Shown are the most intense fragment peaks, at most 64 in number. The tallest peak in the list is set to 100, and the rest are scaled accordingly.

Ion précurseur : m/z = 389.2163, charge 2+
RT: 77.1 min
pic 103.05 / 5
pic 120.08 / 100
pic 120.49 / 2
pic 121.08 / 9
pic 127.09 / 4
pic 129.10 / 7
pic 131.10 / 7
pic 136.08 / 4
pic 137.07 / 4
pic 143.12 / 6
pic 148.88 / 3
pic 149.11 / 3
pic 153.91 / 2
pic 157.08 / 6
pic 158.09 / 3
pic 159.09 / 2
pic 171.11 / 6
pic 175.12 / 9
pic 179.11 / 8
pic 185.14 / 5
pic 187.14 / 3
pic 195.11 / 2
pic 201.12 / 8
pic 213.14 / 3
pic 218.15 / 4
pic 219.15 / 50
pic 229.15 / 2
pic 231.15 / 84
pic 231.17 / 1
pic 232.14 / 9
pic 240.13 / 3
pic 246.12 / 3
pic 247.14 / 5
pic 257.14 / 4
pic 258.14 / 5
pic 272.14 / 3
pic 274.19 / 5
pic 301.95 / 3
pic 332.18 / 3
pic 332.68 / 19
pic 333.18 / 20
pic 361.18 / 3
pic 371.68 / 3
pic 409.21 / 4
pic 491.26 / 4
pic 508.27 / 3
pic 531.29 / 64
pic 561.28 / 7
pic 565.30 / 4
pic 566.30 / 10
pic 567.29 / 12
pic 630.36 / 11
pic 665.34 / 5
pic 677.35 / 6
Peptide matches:
  FVGLEGR | 95%
Molecular formula: C35H56N10O10
Precursor error: -0.1 ppm
Cleavages seen: 5 of 6
Observed mass: 776.418 Da
Order not shown by the fragments: G3-L4
Fragment ions:
120.08 F immonium
143.12 internal GL-28
158.09 y1-17
171.11 internal GL
175.12 y1
219.15 a2
232.14 y2
247.14 b2
257.14 y5-18^2
361.18 y3
531.29 y5
630.36 y6

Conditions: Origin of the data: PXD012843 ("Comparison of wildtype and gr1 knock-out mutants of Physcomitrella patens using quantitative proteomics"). The sample material stems from Physcomitrium patens. Recorded for this sample: material: protonema; treatment: low light; mixed genotypes: wild type background (plastid roGFP2 sensor line) and gr1 knockout. Digestion was done with trypsin. Acquired on Q Exactive with HCD.